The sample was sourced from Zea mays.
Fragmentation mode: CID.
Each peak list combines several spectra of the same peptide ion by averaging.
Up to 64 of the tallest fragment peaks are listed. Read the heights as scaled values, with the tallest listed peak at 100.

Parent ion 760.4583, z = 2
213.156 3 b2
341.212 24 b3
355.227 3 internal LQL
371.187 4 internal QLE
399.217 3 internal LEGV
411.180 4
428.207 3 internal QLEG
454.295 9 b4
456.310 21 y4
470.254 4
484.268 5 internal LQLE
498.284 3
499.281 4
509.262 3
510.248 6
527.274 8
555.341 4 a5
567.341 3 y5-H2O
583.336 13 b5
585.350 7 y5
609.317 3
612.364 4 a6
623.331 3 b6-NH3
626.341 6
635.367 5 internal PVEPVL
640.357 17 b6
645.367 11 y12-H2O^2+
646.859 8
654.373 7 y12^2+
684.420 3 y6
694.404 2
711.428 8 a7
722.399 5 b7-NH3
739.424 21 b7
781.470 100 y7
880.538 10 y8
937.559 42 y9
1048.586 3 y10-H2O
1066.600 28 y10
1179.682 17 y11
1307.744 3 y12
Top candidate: VLQLEGVPVEPVLK
Confidence in the match: 99%
Close rivals: n/a
Chemical formula: C71H122N16O20
Theoretical neutral mass: 1518.9021 Da
Intensity explained: 88%